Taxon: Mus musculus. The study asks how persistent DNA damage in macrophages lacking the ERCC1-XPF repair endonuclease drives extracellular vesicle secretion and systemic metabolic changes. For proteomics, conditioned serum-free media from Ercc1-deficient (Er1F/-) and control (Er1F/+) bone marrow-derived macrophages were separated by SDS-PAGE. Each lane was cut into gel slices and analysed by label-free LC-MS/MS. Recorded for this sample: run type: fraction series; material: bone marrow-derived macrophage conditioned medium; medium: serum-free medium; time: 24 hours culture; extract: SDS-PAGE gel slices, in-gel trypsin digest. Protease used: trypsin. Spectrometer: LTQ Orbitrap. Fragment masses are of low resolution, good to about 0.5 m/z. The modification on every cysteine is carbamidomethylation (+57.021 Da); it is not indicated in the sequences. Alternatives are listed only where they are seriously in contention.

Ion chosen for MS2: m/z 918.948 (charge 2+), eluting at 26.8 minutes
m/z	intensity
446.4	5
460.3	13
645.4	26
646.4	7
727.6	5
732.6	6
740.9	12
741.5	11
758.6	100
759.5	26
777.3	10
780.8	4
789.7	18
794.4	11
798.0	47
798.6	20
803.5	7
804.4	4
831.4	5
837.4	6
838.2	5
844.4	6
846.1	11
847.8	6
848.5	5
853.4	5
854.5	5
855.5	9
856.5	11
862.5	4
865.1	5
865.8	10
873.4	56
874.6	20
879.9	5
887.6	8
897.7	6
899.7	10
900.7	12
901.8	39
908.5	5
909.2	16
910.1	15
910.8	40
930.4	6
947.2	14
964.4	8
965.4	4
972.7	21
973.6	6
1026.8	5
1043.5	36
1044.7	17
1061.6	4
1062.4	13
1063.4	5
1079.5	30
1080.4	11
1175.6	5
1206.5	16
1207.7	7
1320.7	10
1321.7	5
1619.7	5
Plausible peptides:
#1 LENCNYAVDLGKNQAK (confidence 0.99)
Elemental formula: C77H125N23O27S
Theoretical neutral mass: 1835.8836 Da
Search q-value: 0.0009
Protein match: Plastin-2 (Lcp1, Q61233)
Position in protein: 457-472
Observed mass: 1835.881 Da
Residues the ladder does not order: G11-K12, N13-Q14
Interpreted peaks:
y7	758.6
y8	873.4
y14^2	798.0
prec-NH3^2	910.8
y10	1043.5
b9	1079.5
y6	645.4
y7 13C	759.5
y9	972.7
y8 13C	874.6
y10 13C	1044.7
y11	1206.5
b9-NH3	1062.4
y4	460.3
y13^2	740.9
y8-NH3	856.5
b6	794.4
b15^2	846.1
b9 13C	1080.4
y12	1320.7
b6-NH3	777.3
y8-H2O	855.5
b8	964.4
y6 13C	646.4
a7	837.4
y9 13C	973.6
b14	1619.7
b7-NH3	848.5
y12 13C	1321.7
b10-NH3	1175.6
b9-NH3 13C	1063.4
b9-H2O	1061.6
y15^2	862.5
b8 13C	965.4